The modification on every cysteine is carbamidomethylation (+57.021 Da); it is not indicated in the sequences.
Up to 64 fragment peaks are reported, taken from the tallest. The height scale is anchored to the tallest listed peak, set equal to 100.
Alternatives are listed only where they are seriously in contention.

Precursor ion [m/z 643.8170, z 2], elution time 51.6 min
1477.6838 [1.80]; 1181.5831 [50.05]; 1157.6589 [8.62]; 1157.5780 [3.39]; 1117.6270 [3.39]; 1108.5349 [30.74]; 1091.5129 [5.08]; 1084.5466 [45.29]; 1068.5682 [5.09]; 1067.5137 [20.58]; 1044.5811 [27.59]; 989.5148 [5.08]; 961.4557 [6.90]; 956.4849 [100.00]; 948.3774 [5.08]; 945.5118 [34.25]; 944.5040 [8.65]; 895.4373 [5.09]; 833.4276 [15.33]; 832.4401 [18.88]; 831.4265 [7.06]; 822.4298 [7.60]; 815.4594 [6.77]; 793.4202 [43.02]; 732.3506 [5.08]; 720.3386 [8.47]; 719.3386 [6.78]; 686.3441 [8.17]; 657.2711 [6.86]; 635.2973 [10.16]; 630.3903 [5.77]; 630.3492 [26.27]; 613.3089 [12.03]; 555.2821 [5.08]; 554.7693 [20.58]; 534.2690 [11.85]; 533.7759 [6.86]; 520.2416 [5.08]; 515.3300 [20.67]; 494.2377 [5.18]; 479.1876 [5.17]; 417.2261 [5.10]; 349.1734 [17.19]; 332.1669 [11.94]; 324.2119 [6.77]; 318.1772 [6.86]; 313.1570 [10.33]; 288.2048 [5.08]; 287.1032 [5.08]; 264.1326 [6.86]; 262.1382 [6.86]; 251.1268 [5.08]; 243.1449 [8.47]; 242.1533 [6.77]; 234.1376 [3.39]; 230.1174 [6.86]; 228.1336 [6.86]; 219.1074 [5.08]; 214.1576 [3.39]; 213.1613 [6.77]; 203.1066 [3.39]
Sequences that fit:
1) TTQYYDNLLR	very likely, 90%
Modified residues: none; Precursor mass error: -8.4 ppm; Measured neutral mass: 1285.619 Da; Residues whose order the peaks leave open: N7-L8, L9-R10
Fragment matches:
1477.6838 [1.80] [none]; 1181.5831 [50.05] [none]; 1157.6589 [8.62] [none]; 1157.5780 [3.39] [none]; 1117.6270 [3.39] [none]; 1108.5349 [30.74] [none]; 1091.5129 [5.08] [none]; 1084.5466 [45.29] [y8]; 1068.5682 [5.09] [none]; 1067.5137 [20.58] [y8-NH3]; 1044.5811 [27.59] [none]; 989.5148 [5.08] [none]; 961.4557 [6.90] [none]; 956.4849 [100.00] [y7]; 948.3774 [5.08] [none]; 945.5118 [34.25] [none]; 944.5040 [8.65] [none]; 895.4373 [5.09] [none]; 833.4276 [15.33] [none]; 832.4401 [18.88] [none]; 831.4265 [7.06] [none]; 822.4298 [7.60] [none]; 815.4594 [6.77] [none]; 793.4202 [43.02] [y6]; 732.3506 [5.08] [none]; 720.3386 [8.47] [none]; 719.3386 [6.78] [none]; 686.3441 [8.17] [none]; 657.2711 [6.86] [none]; 635.2973 [10.16] [none]; 630.3903 [5.77] [none]; 630.3492 [26.27] [y5]; 613.3089 [12.03] [none]; 555.2821 [5.08] [none]; 554.7693 [20.58] [none]; 534.2690 [11.85] [y8-NH3++]; 533.7759 [6.86] [y8-H2O++]; 520.2416 [5.08] [none]; 515.3300 [20.67] [y4]; 494.2377 [5.18] [none]; 479.1876 [5.17] [none]; 417.2261 [5.10] [none]; 349.1734 [17.19] [none]; 332.1669 [11.94] [none]; 324.2119 [6.77] [none]; 318.1772 [6.86] [none]; 313.1570 [10.33] [none]; 288.2048 [5.08] [y2]; 287.1032 [5.08] [none]; 264.1326 [6.86] [none]; 262.1382 [6.86] [none]; 251.1268 [5.08] [none]; 243.1449 [8.47] [none]; 242.1533 [6.77] [none]; 234.1376 [3.39] [none]; 230.1174 [6.86] [none]; 228.1336 [6.86] [none]; 219.1074 [5.08] [none]; 214.1576 [3.39] [none]; 213.1613 [6.77] [none]; 203.1066 [3.39] [b2]

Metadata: Derived from Oncorhynchus mykiss. Conditions of this sample: material: posterior intestinal mucosa; treatment: mock exposure (sterile tryptic soya broth); time: 3 days post exposure; extract: FASP tryptic digest. Digestion: trypsin. What were the spectra measured on? TripleTOF 5600.